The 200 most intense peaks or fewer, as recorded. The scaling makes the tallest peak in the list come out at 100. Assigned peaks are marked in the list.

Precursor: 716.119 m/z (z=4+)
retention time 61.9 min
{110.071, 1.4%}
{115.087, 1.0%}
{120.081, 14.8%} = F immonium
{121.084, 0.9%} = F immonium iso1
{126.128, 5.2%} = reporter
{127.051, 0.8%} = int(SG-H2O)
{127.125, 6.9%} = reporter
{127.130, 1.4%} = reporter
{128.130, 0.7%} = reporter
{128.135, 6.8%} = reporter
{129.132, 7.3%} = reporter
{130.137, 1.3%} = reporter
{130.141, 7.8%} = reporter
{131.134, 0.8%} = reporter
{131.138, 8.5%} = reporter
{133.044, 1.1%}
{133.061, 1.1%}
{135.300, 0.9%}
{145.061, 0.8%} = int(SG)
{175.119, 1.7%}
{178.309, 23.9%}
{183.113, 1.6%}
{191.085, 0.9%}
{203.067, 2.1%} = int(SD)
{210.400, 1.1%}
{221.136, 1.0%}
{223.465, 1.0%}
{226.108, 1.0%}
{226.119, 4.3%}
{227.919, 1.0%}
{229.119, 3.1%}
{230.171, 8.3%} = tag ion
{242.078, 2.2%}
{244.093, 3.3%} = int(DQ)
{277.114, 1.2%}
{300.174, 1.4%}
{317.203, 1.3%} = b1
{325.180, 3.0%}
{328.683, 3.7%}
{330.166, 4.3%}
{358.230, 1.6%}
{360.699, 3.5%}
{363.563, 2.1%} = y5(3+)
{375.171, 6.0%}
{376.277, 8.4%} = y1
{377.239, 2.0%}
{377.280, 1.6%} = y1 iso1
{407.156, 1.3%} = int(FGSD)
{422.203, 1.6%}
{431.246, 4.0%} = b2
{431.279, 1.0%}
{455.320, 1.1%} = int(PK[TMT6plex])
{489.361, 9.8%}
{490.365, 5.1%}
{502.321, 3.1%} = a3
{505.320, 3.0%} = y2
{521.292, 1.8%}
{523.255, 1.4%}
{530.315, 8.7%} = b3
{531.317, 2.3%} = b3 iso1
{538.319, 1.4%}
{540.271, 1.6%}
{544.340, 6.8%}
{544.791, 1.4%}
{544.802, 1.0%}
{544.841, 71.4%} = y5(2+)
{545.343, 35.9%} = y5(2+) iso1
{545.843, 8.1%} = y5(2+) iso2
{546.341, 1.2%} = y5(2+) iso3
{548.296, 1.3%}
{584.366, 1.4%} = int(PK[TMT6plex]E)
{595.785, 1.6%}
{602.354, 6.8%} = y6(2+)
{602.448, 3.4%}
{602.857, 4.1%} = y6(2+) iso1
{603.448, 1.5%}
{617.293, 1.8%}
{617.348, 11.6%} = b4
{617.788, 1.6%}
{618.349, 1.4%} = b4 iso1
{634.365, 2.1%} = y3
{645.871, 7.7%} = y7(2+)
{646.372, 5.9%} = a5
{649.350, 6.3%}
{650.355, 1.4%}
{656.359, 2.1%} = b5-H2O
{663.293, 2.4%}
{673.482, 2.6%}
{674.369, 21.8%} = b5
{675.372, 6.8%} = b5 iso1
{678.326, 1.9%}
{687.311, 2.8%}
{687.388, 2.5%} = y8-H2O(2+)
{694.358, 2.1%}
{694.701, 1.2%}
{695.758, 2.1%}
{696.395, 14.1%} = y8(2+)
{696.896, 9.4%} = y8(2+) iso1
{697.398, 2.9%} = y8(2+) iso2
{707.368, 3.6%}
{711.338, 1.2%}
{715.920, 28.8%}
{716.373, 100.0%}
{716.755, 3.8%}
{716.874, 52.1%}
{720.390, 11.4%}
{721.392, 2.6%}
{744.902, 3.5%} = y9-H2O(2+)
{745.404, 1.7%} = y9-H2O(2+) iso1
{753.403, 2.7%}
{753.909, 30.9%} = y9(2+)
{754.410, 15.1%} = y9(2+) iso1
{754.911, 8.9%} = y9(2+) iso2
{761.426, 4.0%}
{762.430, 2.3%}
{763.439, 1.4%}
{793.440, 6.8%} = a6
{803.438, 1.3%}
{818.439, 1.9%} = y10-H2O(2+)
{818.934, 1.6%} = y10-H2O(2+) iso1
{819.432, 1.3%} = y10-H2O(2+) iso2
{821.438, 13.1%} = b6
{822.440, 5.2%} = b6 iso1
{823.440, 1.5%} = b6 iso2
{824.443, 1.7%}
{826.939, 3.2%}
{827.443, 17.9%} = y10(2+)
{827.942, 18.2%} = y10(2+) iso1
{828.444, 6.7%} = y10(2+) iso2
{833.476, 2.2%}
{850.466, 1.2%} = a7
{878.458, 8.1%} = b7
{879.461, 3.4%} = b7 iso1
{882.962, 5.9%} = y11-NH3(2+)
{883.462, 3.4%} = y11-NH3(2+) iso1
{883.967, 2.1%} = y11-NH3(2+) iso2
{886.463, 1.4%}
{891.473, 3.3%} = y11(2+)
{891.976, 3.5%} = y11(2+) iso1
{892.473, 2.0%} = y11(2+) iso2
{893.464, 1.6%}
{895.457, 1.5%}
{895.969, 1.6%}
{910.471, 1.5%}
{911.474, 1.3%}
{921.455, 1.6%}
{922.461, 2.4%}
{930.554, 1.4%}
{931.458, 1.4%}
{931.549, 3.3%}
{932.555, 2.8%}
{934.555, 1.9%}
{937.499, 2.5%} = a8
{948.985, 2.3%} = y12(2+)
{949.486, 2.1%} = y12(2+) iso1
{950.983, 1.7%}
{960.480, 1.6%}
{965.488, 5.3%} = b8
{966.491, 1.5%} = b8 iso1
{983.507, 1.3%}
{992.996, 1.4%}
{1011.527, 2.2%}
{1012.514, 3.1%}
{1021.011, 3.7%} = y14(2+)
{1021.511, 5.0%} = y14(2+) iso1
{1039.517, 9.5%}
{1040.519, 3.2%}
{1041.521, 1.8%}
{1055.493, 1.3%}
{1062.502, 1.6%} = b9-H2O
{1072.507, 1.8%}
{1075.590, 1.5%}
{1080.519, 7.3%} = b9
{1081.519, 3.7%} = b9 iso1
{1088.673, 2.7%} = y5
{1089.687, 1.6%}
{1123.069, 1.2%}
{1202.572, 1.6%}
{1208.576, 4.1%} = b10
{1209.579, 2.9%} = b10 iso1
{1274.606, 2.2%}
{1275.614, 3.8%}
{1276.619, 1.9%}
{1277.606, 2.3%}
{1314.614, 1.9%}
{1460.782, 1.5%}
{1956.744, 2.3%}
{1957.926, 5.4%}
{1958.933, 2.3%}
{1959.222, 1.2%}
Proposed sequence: [TMT6plex]-SNVSGFGSDQFDTSDPK[TMT6plex]EEK[TMT6plex] (confident)
Molecular formula: C115[13C]12H196N27[15N]3O44
Calculated mass: 2860.4335 Da
Matched intensity: 55%

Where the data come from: Sample from Arabidopsis thaliana. Experimental condition: strain: Col-4; material: seedlings; genotype: wild type; medium: half-strength Murashige and Skoog, 1% sucrose, agar; fraction: 5. Cleavage enzyme: trypsin. The peptide ions were fragmented by HCD; the mass spectrometer was Orbitrap Fusion Lumos.